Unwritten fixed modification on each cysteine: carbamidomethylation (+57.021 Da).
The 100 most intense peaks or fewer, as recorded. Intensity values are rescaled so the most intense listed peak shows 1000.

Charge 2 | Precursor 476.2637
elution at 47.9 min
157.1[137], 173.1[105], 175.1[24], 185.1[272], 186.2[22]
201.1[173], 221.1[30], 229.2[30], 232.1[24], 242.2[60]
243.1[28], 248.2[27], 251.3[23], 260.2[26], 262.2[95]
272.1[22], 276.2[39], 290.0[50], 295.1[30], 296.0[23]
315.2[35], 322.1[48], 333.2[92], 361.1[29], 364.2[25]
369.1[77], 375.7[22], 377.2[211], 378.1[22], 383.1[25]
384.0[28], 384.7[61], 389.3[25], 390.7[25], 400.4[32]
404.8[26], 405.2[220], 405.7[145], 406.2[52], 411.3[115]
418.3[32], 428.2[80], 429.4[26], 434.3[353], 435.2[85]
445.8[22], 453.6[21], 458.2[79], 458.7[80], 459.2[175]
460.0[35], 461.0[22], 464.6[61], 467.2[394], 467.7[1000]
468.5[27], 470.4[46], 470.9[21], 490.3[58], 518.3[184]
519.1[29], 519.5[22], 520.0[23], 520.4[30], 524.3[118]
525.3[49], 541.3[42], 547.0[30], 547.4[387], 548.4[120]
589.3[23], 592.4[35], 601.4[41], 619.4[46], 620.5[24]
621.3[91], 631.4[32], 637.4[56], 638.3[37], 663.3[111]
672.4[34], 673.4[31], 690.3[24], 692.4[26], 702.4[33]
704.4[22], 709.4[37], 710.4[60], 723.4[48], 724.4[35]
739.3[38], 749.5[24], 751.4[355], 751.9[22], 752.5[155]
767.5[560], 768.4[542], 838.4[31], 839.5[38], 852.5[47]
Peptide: LAGYLTASR
Certainty: firm, 99%
Modified residues: none
Molecular formula: C42H70N12O13
Calculated mass: 950.5185 Da
Taxon: Prymnesium parvum
Stretches of unproven order: none
Marked peaks:
467.7,precursor-H2O²⁺
767.5,y7
547.4,y5
434.3,y4
185.1,b2
405.2,b4
377.2,a4
518.3,b5
157.1,y1-H2O or a2
548.4,y5+i
262.2,y2
333.2,y3
435.2,y4+i
710.4,y6
242.2,b3
619.4,b6
601.4,b6-H2O
315.2,y3-H2O
672.4,b7-H2O
838.4,y8
692.4,y6-H2O
690.3,b7
620.5,b6+i
175.1,y1

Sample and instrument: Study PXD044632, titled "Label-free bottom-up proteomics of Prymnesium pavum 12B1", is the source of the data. Source species: Prymnesium parvum. Experimental condition: strain: 12B1; material: lyophilized cell pellet; extract: tryptic peptides (urea/SDS lysate). Protease: trypsin. MS instrument: Orbitrap Fusion | fragmentation: CID. Expect fragment mass errors of up to 0.5 m/z.